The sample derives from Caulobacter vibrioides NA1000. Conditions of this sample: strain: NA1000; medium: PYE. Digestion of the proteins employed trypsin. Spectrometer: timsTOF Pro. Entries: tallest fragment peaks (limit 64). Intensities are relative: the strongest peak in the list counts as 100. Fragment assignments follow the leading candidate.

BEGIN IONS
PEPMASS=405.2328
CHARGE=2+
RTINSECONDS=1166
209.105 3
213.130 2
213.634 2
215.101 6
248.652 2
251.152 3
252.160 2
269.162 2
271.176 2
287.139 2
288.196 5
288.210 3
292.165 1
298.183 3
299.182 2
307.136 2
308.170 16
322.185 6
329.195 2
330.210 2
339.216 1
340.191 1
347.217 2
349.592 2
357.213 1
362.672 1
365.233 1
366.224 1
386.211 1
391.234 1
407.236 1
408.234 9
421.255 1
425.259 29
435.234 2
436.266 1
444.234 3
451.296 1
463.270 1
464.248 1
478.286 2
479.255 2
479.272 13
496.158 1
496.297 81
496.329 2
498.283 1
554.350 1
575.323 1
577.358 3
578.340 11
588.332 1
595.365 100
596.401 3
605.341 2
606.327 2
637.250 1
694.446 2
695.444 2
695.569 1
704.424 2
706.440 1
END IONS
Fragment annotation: 215.101: b2+, 248.652: y4++, 251.152: internal HL, 271.176: y2-NH3+, 298.183: y5++, 308.170: internal VAH, 322.185: internal AHL, 407.236: internal VVAH, 408.234: y3-NH3+, 421.255: internal VAHL, 425.259: y3+, 478.286: y4-H2O+, 479.272: y4-NH3+, 496.297: y4+, 578.340: y5-NH3+, 595.365: y5+
Shortlist:
  DVVAHLR (99%)
Modified residues: none | Chemical formula: C35H60N12O10 | Calculated mass: 808.4555 Da | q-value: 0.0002 | Protein: Acetylornithine aminotransferase 1 (argD1, Q9AAL3) | Protein positions: 340-346